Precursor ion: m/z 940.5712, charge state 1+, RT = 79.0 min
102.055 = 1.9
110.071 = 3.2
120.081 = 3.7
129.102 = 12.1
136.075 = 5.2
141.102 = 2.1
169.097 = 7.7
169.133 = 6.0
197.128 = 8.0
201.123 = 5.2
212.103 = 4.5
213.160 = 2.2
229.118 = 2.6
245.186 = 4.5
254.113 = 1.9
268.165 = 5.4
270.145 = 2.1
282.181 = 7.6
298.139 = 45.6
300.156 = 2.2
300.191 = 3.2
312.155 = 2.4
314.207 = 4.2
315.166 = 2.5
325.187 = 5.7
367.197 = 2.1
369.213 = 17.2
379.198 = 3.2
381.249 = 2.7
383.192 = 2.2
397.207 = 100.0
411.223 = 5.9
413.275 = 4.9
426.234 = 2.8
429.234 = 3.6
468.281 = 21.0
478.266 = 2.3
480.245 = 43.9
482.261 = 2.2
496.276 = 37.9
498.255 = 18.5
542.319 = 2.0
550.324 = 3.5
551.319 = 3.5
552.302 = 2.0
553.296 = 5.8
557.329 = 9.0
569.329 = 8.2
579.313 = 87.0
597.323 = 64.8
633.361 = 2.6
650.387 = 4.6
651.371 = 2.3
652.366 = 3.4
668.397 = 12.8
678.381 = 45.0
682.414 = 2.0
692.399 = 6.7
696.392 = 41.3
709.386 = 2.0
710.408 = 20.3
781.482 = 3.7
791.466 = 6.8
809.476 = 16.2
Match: VPAEVTVIL
Estimated confidence: 0.99
PTMs: none; Elemental formula: C44H77N9O13; Calculated monoisotopic mass: 939.5641 Da; Precursor error: -0.2 ppm; Share of listed intensity explained: 78%; Bond coverage: 7 of 8; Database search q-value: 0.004; Source protein: Enolase-phosphatase E1 (ENOPH1, Q9UHY7); Organism: Homo sapiens
What each peak is:
102.055 = 1.9 (immonium E)
110.071 = 3.2 (n/a)
120.081 = 3.7 (n/a)
129.102 = 12.1 (n/a)
136.075 = 5.2 (n/a)
141.102 = 2.1 (PA-CO internal)
169.097 = 7.7 (PA internal)
169.133 = 6.0 (a2)
197.128 = 8.0 (b2)
201.123 = 5.2 (VT internal)
212.103 = 4.5 (n/a)
213.160 = 2.2 (VI internal)
229.118 = 2.6 (EV internal)
245.186 = 4.5 (y2)
254.113 = 1.9 (n/a)
268.165 = 5.4 (b3)
270.145 = 2.1 (n/a)
282.181 = 7.6 (VTV-H2O internal)
298.139 = 45.6 (PAE internal)
300.156 = 2.2 (AEV internal)
300.191 = 3.2 (VTV internal)
312.155 = 2.4 (n/a)
314.207 = 4.2 (TVI internal)
315.166 = 2.5 (n/a)
325.187 = 5.7 (n/a)
367.197 = 2.1 (n/a)
369.213 = 17.2 (a4)
379.198 = 3.2 (b4-H2O)
381.249 = 2.7 (n/a)
383.192 = 2.2 (n/a)
397.207 = 100.0 (b4)
411.223 = 5.9 (n/a)
413.275 = 4.9 (VTVI internal)
426.234 = 2.8 (n/a)
429.234 = 3.6 (EVTV internal)
468.281 = 21.0 (a5)
478.266 = 2.3 (b5-H2O)
480.245 = 43.9 (n/a)
482.261 = 2.2 (n/a)
496.276 = 37.9 (b5)
498.255 = 18.5 (PAEVT internal)
542.319 = 2.0 (n/a)
550.324 = 3.5 (n/a)
551.319 = 3.5 (n/a)
552.302 = 2.0 (n/a)
553.296 = 5.8 (n/a)
557.329 = 9.0 (n/a)
569.329 = 8.2 (a6)
579.313 = 87.0 (b6-H2O)
597.323 = 64.8 (b6)
633.361 = 2.6 (n/a)
650.387 = 4.6 (n/a)
651.371 = 2.3 (n/a)
652.366 = 3.4 (n/a)
668.397 = 12.8 (a7)
678.381 = 45.0 (b7-H2O)
682.414 = 2.0 (n/a)
692.399 = 6.7 (n/a)
696.392 = 41.3 (b7)
709.386 = 2.0 (n/a)
710.408 = 20.3 (n/a)
781.482 = 3.7 (a8)
791.466 = 6.8 (b8-H2O)
809.476 = 16.2 (b8)

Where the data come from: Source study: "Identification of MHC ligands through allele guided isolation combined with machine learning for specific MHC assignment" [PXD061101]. Derived from Homo sapiens. Experimental condition: strain: LP-1; material: cell line MHC class I immunopeptides; extract: sequential acetonitrile elution (mix). A protease was not used on the sample before the peptides were measured. Acquired on Q Exactive with HCD.